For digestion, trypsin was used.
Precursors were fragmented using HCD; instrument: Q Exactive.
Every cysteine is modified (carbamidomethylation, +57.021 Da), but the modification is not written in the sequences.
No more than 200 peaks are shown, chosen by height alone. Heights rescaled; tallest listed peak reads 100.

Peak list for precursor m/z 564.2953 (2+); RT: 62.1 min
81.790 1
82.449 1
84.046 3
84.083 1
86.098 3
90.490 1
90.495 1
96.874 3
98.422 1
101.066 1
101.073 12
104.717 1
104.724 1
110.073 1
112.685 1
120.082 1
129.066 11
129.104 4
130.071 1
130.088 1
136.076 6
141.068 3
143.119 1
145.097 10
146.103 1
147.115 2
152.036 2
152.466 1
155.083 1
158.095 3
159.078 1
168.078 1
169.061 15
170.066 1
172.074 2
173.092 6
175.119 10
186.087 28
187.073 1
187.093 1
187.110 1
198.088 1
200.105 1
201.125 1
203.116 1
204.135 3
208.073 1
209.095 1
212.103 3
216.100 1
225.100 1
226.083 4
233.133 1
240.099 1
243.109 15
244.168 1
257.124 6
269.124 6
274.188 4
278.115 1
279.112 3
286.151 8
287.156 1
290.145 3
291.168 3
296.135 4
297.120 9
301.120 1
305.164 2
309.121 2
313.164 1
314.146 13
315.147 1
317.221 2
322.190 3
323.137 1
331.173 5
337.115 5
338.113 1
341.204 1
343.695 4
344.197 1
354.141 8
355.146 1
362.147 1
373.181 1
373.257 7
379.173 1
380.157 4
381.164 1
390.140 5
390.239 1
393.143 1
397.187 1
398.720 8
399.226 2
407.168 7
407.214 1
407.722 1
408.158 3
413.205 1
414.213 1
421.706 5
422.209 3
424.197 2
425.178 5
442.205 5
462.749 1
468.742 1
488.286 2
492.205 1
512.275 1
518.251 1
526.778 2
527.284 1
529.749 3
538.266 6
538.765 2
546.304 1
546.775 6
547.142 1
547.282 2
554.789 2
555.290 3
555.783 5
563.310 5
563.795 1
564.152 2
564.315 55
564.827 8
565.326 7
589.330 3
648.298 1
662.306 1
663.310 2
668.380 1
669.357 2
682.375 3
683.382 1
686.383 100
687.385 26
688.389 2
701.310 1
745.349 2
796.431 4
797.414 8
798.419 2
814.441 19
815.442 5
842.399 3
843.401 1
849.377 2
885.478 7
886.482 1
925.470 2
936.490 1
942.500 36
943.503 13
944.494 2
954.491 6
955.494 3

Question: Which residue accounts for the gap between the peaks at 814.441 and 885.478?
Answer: The step is 71.037; alanine (A) has residue mass 71.037 and matches it.

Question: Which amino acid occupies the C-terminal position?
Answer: Arginine (R).

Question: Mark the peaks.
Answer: 129.066 internal-GA, 130.071 internal-GA isotope, 158.095 a2, 168.078 b2-H2O, 169.061 b2-NH3, 170.066 b2-NH3 isotope, 175.119 y1, 186.087 b2, 200.105 internal-AQ, 225.100 b3-H2O, 226.083 b3-NH3, 243.109 b3, 257.124 internal-QGA, 274.188 y2, 286.151 a4, 287.156 a4 isotope, 296.135 b4-H2O, 297.120 b4-NH3, 314.146 b4, 315.147 b4 isotope, 343.695 y6++, 344.197 y6++ isotope, 373.257 y3, 398.720 y7-H2O++, 399.226 y7-H2O++ isotope, 407.722 y7++, 413.205 internal-PTDV, 424.197 b5-H2O, 425.178 b5-NH3, 442.205 b5, 462.749 y9-H2O++, 488.286 y4, 512.275 internal-PTDVV, 526.778 y10-H2O++, 527.284 y10-H2O++ isotope, 555.290 parent-H2O++, 555.783 parent-NH3++, 589.330 y5, 669.357 y6-NH3, 686.383 y6, 687.385 y6 isotope, 688.389 y6 2nd isotope, 796.431 y7-H2O, 797.414 y7-NH3, 798.419 y7-NH3 isotope, 814.441 y7, 815.442 y7 isotope, 885.478 y8, 886.482 y8 isotope, 925.470 y9-NH3, 942.500 y9, 943.503 y9 isotope

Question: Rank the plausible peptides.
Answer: GQGAQPTDVVR, probability 99%

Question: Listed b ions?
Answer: b2, b3, b4 and b5.

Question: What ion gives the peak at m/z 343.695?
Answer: m/z 343.695 is y6++: the last 6 residues (PTDVVR), charge 2+.

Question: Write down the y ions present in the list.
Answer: y1, y2, y3, y4, y5, y6, y7, y8 and y9.

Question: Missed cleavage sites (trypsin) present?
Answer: Zero missed sites.